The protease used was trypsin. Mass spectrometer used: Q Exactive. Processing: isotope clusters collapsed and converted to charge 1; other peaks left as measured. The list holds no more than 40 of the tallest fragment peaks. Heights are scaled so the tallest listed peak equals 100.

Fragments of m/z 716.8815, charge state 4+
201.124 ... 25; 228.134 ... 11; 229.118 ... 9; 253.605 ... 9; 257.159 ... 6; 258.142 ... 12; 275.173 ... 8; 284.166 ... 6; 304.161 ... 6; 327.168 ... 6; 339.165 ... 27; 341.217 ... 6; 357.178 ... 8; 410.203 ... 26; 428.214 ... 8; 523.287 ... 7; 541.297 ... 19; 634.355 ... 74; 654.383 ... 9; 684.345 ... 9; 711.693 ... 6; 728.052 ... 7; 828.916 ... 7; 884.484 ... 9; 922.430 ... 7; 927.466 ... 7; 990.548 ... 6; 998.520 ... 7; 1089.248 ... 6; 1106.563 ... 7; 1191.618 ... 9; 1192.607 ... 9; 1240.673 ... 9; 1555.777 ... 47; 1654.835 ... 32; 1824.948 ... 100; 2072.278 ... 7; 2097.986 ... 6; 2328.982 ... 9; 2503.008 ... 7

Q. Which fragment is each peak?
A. a2 = 201.124 | internal-VQ = 228.134 | b2 = 229.118 | y2-H2O = 257.159 | y2-NH3 = 258.142 | y2 = 275.173 | b3-H2O = 339.165 | internal-GIGL = 341.217 | b3 = 357.178 | b4-H2O = 410.203 | b4 = 428.214 | b5-H2O = 523.287 | b5 = 541.297 | y5 = 634.355 | b6 = 654.383 | y14^2+ = 884.484 | b9 = 927.466 | y8 = 990.548 | y10 = 1240.673 | y12 = 1555.777 | y13 = 1654.835 | y15 = 1824.948

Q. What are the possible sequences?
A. EVQALISEGIGLVWESYKLDPYVQK 0.99

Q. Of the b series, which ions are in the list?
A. b2, b3, b4, b5, b6 and b9.

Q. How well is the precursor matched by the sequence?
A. The expected m/z is 716.8825, making the error -1.3 ppm.

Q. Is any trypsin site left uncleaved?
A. Number missed: 1, directly after K18.

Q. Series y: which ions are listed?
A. y2, y5, y8, y10, y12, y13, y14 and y15.